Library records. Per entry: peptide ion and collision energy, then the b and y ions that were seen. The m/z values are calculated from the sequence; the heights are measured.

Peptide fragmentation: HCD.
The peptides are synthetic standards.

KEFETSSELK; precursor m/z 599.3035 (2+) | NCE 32
147.1128 45 y1
258.1448 15 b2
260.1969 51 y2
389.2395 6 y3
405.2133 7 b3
476.2715 10 y4
535.2560 1 y9++
563.3035 16 y5
635.3035 4 b5
664.3512 33 y6
722.3356 4 b6
793.3938 27 y7
809.3676 6 b7
938.4102 30 b8
940.4622 100 y8
1051.4943 24 b9
1069.5048 73 y9

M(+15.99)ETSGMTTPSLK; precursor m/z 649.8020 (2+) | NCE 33
147.1128 15 y1
260.1969 11 y2
277.0853 70 b2
347.2289 7 y3
378.1329 18 b3
444.2816 100 y4
465.1650 1 b4
522.1865 2 b5
545.3293 17 y5
576.2842 11 y11++
646.3770 27 y6
777.4175 21 y7
834.4390 40 y8
921.4710 55 y9
1022.5187 58 y10
1151.5613 9 y11

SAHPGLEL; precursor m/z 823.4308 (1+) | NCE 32
261.1445 5 y2
296.1353 54 b3
374.2286 4 y3
450.2096 10 b5
528.3028 100 y5
563.2936 12 b6
665.3617 11 y6
692.3362 13 b7

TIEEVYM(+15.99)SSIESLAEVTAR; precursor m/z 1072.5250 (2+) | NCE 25
175.1190 18 y1
215.1390 7 b2
246.1561 16 y2
344.1816 18 b3
347.2037 63 y3
446.2722 24 y4
473.2242 45 b4
572.2926 41 b5
575.3148 37 y5
646.3519 48 y6
735.3560 20 b6
759.4359 16 y7
786.8823 7 y14++
846.4680 52 y8
882.3914 24 b7
900.9379 6 y16++
965.4592 28 y17++
969.4234 13 b8
975.5106 85 y9
1056.4554 7 b9
1088.5946 39 y10
1175.6266 50 y11
1262.6587 79 y12
1298.5820 13 b11
1409.6941 56 y13
1569.7352 4 b14
1572.7574 100 y14
1671.8258 17 y15

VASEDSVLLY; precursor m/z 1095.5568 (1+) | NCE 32
171.1128 19 b2
258.1448 15 b3
295.1652 17 y2
387.1874 15 b4
502.2144 42 b5
589.2464 100 b6
688.3148 58 b7
801.3989 44 b8

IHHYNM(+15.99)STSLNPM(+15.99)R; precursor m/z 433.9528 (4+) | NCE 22
175.1190 4 y1
210.1072 44 y3++
251.1503 5 b2
267.1287 6 y4++
322.1544 5 y2
333.1613 1 b5++
388.2092 4 b3
406.6790 5 b6++
419.2071 100 y3
450.1951 10 b7++
500.7189 16 b8++
533.2501 22 y4
544.2349 58 b9++
551.2725 1 b4
591.7657 17 y10++
600.7770 8 b10++
657.7984 5 b11++
665.3154 1 b5
812.3508 4 b6
899.3829 2 b7
1000.4305 1 b8
1087.4625 2 b9

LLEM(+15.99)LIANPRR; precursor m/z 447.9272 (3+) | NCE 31
175.1190 20 y1
227.1754 17 b2
307.1801 9 y5++
356.2180 1 b3
363.7221 16 y6++
420.2641 25 y7++
428.2728 4 y3
493.7818 31 y8++
503.2534 2 b4
542.3157 2 y4
558.3032 100 y9++
613.3528 5 y5
614.8452 43 y10++
726.4370 2 y6

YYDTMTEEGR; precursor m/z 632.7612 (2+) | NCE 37
175.1190 11 y1
232.1404 31 y2
327.1339 11 b2
361.1830 23 y3
442.1609 7 b3
490.2256 12 y4
543.2086 2 b4
591.2733 44 y5
722.3138 31 y6
823.3615 62 y7
938.3884 100 y8
1101.4517 25 y9

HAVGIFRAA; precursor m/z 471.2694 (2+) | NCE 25
161.0921 4 y2
209.1033 75 b2
308.1717 15 b3
365.1932 3 b4
391.2270 4 b7++
426.7456 3 b8++
464.2616 5 y4
478.2773 4 b5
577.3456 3 y5
625.3456 1 b6
634.3671 44 y6
733.4355 100 y7
804.4727 48 y8

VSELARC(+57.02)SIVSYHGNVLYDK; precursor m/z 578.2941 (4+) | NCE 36
147.1128 100 y1
187.1077 46 b2
262.1397 93 y2
316.1503 6 b3
425.2031 74 y3
429.2344 3 b4
452.2213 9 b8++
473.2431 65 y8++
508.7633 4 b9++
538.2871 28 y4
554.7747 10 y9++
598.2908 18 y10++
627.9807 6 y16+++
637.3555 10 y5
647.8250 12 y11++
665.6754 10 y17+++
708.6896 12 y18+++
737.7003 29 y19+++
751.3985 11 y6
780.3854 11 b14++
808.4199 86 y7
837.4069 59 b15++
903.4353 12 b8
945.4789 45 y8
1016.5193 36 b9
1108.5422 8 y9
1195.5742 20 y10
1202.6198 3 b11
1294.6426 7 y11

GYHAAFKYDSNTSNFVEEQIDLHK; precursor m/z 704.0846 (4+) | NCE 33
147.1128 19 y1
221.0921 3 b2
284.1717 90 y2
313.1870 3 y5++
358.1510 97 b3
397.2558 58 y3
429.1881 58 b4
441.7376 4 y7++
452.5387 2 b12+++
469.7296 4 b8++
500.2252 59 b5
506.2589 5 y8++
512.2827 65 y4
527.2430 6 b9++
555.7931 4 y9++
568.5865 4 b15+++
570.7591 8 b10++
625.3668 55 y5
627.7805 15 b11++
647.2936 46 b6
678.3044 21 b12++
721.8204 19 b13++
730.3239 5 b19+++
753.4254 28 y6
775.3886 7 b7
778.8419 82 b14++
819.3958 3 y21+++
837.4101 7 y14++
852.3761 42 b15++
880.9261 2 y15++
882.4680 55 y7
901.9103 6 b16++
938.4519 6 b8
966.4316 2 b17++
1011.5106 100 y8
1053.4789 9 b9
1110.5790 23 y9
1140.5109 4 b10
1157.5530 3 y19++
1254.5538 6 b11
1257.6473 5 y10
1442.6335 3 b13
1556.6764 2 b14